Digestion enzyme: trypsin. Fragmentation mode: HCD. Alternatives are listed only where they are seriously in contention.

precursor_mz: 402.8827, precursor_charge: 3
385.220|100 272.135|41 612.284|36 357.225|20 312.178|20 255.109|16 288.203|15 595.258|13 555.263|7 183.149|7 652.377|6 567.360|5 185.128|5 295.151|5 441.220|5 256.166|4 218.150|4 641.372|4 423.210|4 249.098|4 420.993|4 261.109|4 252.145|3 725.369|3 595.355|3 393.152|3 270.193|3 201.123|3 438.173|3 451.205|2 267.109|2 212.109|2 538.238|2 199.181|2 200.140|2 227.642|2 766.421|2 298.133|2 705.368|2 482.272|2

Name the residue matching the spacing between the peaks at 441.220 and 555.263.
The spacing of 114.043 matches asparagine (N), whose residue mass is 114.043.

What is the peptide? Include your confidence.
DRIPIGNEHR
Estimated probability: 0.99

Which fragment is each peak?
y3-H2O^2 at 212.109, EH-H2O internal at 249.098, b2-NH3 at 255.109, EH internal at 267.109, RI internal at 270.193, b2 at 272.135, y2-NH3 at 295.151, y5-NH3^2 at 298.133, y2 at 312.178, a3 at 357.225, b3 at 385.220, y3-H2O at 423.210, GNEH internal at 438.173, y3 at 441.220, b4 at 482.272, y4-NH3 at 538.238, y4 at 555.263, a5 at 567.360, y5-NH3 at 595.258, b5 at 595.355, y5 at 612.284, b6 at 652.377, y6 at 725.369, b7 at 766.421

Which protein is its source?
Branched-chain-amino-acid aminotransferase (ilvE, Q8KC21), residues 266 to 275.

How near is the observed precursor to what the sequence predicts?
theoretical_mz=402.8828; error=-0.2 ppm.

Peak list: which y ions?
y2, y3, y4, y5 and y6.